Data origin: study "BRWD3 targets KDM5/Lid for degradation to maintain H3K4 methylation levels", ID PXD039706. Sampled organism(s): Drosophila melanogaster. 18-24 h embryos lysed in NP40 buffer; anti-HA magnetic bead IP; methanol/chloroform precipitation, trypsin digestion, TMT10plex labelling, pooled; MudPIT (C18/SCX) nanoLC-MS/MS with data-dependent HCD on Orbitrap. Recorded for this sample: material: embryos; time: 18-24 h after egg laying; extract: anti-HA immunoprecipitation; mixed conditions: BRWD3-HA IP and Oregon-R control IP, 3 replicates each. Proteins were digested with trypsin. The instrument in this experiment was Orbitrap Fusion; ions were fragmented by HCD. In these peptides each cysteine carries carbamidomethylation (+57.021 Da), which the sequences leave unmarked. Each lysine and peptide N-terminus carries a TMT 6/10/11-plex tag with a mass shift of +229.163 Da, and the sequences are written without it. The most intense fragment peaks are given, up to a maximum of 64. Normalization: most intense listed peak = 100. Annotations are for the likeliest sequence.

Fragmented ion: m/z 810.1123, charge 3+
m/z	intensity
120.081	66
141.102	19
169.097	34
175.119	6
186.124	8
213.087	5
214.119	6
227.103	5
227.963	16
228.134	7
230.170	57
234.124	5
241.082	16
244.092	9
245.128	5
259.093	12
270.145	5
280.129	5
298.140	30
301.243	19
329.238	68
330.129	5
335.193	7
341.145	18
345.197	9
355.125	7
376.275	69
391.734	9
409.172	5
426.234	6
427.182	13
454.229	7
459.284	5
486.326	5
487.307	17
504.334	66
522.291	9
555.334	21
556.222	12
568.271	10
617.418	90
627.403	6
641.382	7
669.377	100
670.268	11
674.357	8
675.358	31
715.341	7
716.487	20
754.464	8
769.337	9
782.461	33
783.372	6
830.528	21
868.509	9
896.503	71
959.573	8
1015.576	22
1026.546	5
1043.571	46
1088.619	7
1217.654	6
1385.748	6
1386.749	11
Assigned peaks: 120.081 is F immonium, 141.102 is int PA-CO, 169.097 is int PA, 186.124 is int NV-CO, 214.119 is int NV, 227.103 is int PE, 228.134 is int NI, 230.170 is cleaved tag, 241.082 is int EE-H2O, 244.092 is int EN, 245.128 is int FP, 259.093 is int EE, 280.129 is int PAE-H2O, 298.140 is int PAE, 301.243 is a(1), 329.238 is b(1), 330.129 is int AEE, 341.145 is int PEN, 376.275 is y(1), 427.182 is int PAEE, 454.229 is int PENI, 486.326 is y(2)-H2O, 487.307 is y(2)-NH3, 504.334 is y(2), 555.334 is b(3), 556.222 is int PAEEE, 568.271 is int PENIN, 617.418 is y(3), 641.382 is a(4), 669.377 is b(4), 670.268 is int PAEEEN, 715.341 is int PENINF, 716.487 is y(4), 754.464 is a(5), 782.461 is b(5), 830.528 is y(5), 868.509 is a(6), 896.503 is b(6), 959.573 is y(6), 1015.576 is a(7), 1026.546 is b(7)-NH3, 1043.571 is b(7), 1088.619 is y(7), 1217.654 is y(8), 1385.748 is y(10)
Candidates:
- VPENINFPAEEENVLQK - confident, 99%
Explained intensity: 87%; Protein match: Isoleucine--tRNA ligase, cytoplasmic (IleRS, Q8MSW0); Location: 13-29; Protein's organism: Drosophila melanogaster; Stretches of unproven order: P2-E3, P8-A9